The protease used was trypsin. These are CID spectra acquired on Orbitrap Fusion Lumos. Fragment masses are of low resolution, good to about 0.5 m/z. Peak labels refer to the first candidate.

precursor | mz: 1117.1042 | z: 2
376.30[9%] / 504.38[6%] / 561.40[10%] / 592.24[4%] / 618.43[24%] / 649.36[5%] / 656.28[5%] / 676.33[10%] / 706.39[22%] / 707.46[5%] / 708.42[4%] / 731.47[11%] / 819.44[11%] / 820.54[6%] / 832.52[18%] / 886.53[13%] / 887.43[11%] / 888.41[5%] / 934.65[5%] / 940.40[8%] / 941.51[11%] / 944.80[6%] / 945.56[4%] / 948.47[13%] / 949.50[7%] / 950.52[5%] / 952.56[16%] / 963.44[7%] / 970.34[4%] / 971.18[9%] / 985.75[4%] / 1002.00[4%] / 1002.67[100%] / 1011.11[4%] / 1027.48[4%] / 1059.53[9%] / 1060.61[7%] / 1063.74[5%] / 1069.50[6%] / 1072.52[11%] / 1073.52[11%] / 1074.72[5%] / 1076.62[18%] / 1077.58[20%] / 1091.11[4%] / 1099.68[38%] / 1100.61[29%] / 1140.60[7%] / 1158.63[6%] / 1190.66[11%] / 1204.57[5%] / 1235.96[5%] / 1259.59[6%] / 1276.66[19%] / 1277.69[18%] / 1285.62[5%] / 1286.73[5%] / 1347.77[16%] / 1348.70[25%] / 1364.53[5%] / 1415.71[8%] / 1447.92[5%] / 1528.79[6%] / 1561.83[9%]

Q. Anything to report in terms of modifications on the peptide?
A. Yes, the peptide has a TMT 6/10/11-plex tag on K19.

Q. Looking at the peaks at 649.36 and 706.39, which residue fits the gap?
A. Observed difference: 57.03. Matching residue: glycine (G). Residue mass: 57.02.

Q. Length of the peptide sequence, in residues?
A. 19 residues.

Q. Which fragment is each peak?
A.
ion	m/z
y1 +K[TMT6plex]	376.30
y3 +SE	592.24
y4 +G	649.36
y5 +G	706.39
y6 +L	819.44
y7 +E	948.47
y8 +Q	1076.62
y10 +SL	1276.66
y11 +A	1347.77
b8	886.53
b12	1285.62
y8-NH3	1059.53
y10-NH3	1259.59
b6-NH3	656.28
b9-NH3	940.40
b10-NH3	1027.48
b11-NH3	1140.60
y5 M+1	707.46
y6 M+1	820.54
y7 M+1	949.50
y8-NH3 M+1	1060.61
y10 M+1	1277.69
b12 M+1	1286.73

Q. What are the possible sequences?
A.
- NVFIAQNVASLQELGGSEK[TMT6plex]: confident

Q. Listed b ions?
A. b8 and b12.

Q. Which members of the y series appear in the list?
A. y1, y3, y4, y5, y6, y7, y8, y10 and y11.